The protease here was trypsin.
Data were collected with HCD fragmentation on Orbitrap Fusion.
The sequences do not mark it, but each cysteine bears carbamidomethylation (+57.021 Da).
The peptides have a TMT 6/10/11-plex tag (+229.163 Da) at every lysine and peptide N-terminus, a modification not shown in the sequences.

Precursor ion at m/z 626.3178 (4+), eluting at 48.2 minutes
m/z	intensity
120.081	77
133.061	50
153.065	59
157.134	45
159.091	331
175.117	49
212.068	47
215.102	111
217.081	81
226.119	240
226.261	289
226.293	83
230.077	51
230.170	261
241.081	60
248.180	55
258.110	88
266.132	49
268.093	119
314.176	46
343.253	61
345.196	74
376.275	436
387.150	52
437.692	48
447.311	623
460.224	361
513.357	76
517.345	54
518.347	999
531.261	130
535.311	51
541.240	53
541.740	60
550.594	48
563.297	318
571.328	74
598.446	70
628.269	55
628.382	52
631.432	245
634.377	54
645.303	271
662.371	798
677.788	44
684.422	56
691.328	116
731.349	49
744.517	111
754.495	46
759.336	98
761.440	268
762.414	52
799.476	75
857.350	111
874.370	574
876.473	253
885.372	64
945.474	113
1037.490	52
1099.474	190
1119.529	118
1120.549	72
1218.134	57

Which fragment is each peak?
m/z 376.28: y(1)
m/z 447.31: y(2)
m/z 518.35: y(3)
m/z 631.43: y(4)
m/z 744.52: y(5)
m/z 345.20: b(1)
m/z 460.22: b(2)
m/z 531.26: b(3)
m/z 645.30: b(4)
m/z 759.34: b(5)
m/z 874.37: b(6)
m/z 1099.47: b(8)
m/z 628.27: b(4)-NH3
m/z 857.35: b(6)-NH3
m/z 731.35: a(5)
m/z 217.08: internal SE
m/z 226.12: internal PQ
m/z 230.08: internal ND
m/z 258.11: internal EQ
m/z 387.15: internal EEQ
m/z 159.09: immonium W
m/z 230.17: tag ion

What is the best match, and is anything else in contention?
DDANNDPQWSEEQLIAAK (secure, 99%)